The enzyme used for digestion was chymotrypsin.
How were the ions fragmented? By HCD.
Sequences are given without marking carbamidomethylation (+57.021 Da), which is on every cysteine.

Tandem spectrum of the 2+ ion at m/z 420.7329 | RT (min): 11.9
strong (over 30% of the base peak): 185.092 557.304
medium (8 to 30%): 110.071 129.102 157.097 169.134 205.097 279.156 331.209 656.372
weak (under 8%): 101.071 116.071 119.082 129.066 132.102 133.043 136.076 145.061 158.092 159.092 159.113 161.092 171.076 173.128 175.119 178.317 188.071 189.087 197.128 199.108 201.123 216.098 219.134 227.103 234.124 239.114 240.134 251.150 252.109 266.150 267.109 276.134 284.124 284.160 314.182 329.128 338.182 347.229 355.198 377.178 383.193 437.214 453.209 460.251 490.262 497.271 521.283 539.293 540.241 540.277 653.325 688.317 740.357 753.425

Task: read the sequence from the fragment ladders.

Precursor: m/z 420.7329; charge: 2+; neutral mass: 839.451 Da.

Start at 19.018 (water plus a proton) and follow the y series from the C-terminus:
y1 175.119: +156.101 = R
y? 331.209: +156.090 = a mass that would fit R, or G + V
y? 460.251: +129.042 = E
y? 557.304: +97.053 = P
y? 656.372: +99.068 = V
y? 753.425: +97.053 = P
Subtracting the last y ion from MH+: 87.03 = S

b ions in order from the N-terminus, measured from a proton (1.007):
b2 185.092: +184.085 = a mass that would fit P + S
b3 284.160: +99.068 = V

Putting the steps together: SPVPE(156.090 Da)R. This is not a full sequence.

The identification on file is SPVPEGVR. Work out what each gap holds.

156.090 = GV (calculated 156.090)
Calculated mass 839.450 Da; observed 839.451 Da.

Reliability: high
Assignments:
- 157.097: a2
- 158.092: y1-NH3
- 169.134: int. PV-CO
- 175.119: y1
- 185.092: b2
- 197.128: int. PV
- 199.108: int. PE-CO
- 227.103: int. PE
- 266.150: b3-H2O
- 279.156: y5²⁺
- 284.124: int. PEG
- 284.160: b3
- 314.182: y3-NH3
- 331.209: y3
- 383.193: int. VPEG
- 460.251: y4
- 539.293: y5-H2O
- 540.277: y5-NH3
- 557.304: y5
- 656.372: y6
- 753.425: y7